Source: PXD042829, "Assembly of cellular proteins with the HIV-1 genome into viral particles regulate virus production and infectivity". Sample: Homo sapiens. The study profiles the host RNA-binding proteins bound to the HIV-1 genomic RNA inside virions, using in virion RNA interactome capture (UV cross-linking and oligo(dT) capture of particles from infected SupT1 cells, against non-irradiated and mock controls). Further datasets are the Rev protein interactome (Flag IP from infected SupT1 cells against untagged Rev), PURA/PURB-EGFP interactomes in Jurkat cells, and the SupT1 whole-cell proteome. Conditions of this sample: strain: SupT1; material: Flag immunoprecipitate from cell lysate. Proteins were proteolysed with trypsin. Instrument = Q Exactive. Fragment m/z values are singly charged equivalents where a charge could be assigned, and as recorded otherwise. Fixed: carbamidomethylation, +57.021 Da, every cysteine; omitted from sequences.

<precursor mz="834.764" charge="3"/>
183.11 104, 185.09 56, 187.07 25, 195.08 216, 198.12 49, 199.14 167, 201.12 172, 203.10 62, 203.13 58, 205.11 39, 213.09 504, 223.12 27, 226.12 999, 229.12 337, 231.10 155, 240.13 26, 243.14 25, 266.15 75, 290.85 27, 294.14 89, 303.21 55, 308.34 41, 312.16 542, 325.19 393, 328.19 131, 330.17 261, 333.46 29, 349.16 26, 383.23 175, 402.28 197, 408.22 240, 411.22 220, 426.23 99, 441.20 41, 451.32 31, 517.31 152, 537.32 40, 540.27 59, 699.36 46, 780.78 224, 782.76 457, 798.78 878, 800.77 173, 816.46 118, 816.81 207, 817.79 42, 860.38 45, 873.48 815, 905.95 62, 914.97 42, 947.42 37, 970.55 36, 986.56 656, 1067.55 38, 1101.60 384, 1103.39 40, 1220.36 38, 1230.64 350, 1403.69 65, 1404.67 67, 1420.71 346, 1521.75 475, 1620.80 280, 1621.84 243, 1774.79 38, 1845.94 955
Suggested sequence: ETVVEVPQVTW(kyn)EDIGGLEDVKR
How sure: good
Matched intensity: 70%
Bonds covered: 14 of 21
Species: Homo sapiens
Neutral mass: 2501.270 Da
Order taken from the database: E1-T2, V4-V6, P7-Q8, G16-E18, K21-R22
Labelled peaks: int(PQ) = 226.12; y16 = 1845.94; y8 = 873.48; y9 = 986.56; b3-H2O = 312.16; b2-H2O = 213.09; y13 = 1521.75; int(VPQ) = 325.19; y10 = 1101.60; y11 = 1230.64; y12 = 1420.71; int(VE) = 229.12; y14 = 1620.80; b3 = 330.17; b4-H2O = 411.22; y3 = 402.28; int(TV) = 201.12; int(VV) = 199.14; b2 = 231.10; y4 = 517.31; int(VVE) = 328.19; y7 = 816.46; int(TV-H2O) = 183.11; int(PQVT) = 426.23; y12-NH3 = 1403.69; a2 = 203.10; b5-H2O = 540.27; y2 = 303.21; int(PQ-CO) = 198.12; y16-NH3^2+ = 914.97